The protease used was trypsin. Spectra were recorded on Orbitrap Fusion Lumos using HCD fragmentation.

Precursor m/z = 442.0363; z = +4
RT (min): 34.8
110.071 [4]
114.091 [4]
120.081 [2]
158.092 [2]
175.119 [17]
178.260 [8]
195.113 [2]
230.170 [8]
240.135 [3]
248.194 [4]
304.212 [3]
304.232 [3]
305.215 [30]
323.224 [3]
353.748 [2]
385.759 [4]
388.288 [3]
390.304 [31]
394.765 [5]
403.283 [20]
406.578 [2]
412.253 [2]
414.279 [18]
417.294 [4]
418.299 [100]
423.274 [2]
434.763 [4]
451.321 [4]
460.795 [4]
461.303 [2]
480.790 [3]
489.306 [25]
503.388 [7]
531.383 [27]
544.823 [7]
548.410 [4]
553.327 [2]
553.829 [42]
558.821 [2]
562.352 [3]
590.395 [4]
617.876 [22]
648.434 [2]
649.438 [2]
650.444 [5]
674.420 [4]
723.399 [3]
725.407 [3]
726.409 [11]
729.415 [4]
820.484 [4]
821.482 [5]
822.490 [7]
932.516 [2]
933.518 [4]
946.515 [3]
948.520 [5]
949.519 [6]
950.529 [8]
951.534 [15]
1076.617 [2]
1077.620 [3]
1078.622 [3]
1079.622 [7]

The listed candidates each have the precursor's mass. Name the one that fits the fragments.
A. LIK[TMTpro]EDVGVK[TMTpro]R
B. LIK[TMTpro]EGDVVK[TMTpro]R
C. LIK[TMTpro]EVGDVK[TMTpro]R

B, peptide LIK[TMTpro]EGDVVK[TMTpro]R. b and y ions with a match: 6 for A, 10 for B and 6 for C.

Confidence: 0.99
Peak labels: 553.829 (y7²⁺) | 305.215 (intact tag) | 489.306 (y6²⁺) | 403.283 (y4²⁺) | 175.119 (y1) | 544.823 (y7-H2O²⁺) | 394.765 (b4²⁺) | 590.395 (y2-NH3) | 385.759 (b4-H2O²⁺) | 460.795 (y5²⁺) | 304.212 (y2²⁺) | 480.790 (b6²⁺) | 353.748 (y3²⁺) | 423.274 (b5²⁺) | 158.092 (y1-NH3)